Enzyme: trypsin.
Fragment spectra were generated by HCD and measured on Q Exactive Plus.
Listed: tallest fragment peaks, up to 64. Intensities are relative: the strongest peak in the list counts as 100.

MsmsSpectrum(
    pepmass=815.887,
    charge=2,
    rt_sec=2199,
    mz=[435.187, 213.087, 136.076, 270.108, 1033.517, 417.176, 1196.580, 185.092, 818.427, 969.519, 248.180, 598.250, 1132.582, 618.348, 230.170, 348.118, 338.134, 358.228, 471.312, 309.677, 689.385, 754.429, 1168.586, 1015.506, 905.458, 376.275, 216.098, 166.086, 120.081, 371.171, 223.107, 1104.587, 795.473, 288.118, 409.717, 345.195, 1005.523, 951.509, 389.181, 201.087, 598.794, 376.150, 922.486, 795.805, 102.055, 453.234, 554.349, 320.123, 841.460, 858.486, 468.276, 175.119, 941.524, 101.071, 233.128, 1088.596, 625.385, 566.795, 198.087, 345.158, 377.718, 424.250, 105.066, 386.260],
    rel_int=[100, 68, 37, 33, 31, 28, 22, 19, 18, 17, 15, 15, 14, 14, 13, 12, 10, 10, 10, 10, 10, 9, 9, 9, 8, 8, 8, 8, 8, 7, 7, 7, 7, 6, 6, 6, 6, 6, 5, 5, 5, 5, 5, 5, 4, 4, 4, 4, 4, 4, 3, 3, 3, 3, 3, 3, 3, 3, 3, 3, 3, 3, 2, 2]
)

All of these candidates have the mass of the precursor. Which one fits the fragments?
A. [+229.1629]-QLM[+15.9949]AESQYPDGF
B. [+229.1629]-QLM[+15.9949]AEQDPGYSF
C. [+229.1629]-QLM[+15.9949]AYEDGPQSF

Result: A, [+229.1629]-QLM[+15.9949]AESQYPDGF.

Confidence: 0.99
Fragment ions: y1 at 166.086; y2 at 223.107; y3 at 338.134; y4 at 435.187; y5 at 598.250; b1 at 358.228; b2 at 471.312; b3 at 618.348; b4 at 689.385; b5 at 818.427; b6 at 905.458; b7 at 1033.517; b8 at 1196.580; y3-H2O at 320.123; y4-H2O at 417.176; b3-CH4SO at 554.349; b4-CH4SO at 625.385; b5-CH4SO at 754.429; b6-CH4SO at 841.460; b7-CH4SO at 969.519; b7-H2O at 1015.506; b8-CH4SO at 1132.582; a7 at 1005.523; a8 at 1168.586; PD-CO internal at 185.092; SQ-H2O internal at 198.087; AE internal at 201.087; PD internal at 213.087; SQ internal at 216.098; PDG internal at 270.108; AES internal at 288.118; YPD internal at 376.150; QYP internal at 389.181; imm(Q) at 101.071; imm(E) at 102.055; imm(F) at 120.081; imm(Y) at 136.076; tag ion at 230.170